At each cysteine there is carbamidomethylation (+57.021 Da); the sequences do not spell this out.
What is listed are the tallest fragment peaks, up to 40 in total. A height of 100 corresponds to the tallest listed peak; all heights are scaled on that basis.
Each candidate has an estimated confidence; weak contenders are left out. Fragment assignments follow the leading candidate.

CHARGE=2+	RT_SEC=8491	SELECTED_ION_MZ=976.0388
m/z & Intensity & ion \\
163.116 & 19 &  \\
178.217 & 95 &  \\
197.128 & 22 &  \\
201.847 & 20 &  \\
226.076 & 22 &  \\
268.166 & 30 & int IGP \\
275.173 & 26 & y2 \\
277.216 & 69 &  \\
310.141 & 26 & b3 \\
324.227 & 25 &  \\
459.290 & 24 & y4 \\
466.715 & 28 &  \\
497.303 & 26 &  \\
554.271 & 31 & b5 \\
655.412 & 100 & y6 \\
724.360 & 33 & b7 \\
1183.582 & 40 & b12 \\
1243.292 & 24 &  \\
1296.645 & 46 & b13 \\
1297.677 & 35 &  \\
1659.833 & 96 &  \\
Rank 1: PPDIMGIGPAYAIPVALQK
Reliability: 90%
Other candidates: -
PTMs: none
Molecular formula: C91H147N21O24S
Backbone bonds with an ion: 7 of 18
Protein match: 3-ketoacyl-CoA thiolase, peroxisomal (ACAA1, P09110)
Species: Homo sapiens
Observed mass: 1950.063 Da
Residues the ladder does not order: P1-D3, I4-M5, G6-I7, G8-A12, P14-V15, A16-L17, Q18-K19

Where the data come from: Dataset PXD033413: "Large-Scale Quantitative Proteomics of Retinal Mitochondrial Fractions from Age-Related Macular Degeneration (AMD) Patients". The sample analysed here came from Homo sapiens. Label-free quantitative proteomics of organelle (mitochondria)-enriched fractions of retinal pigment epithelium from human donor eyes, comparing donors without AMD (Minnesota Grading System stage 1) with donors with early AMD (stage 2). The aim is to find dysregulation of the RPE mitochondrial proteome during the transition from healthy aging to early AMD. Enzyme used for proteolysis: trypsin. Instrument used: Orbitrap Fusion Lumos.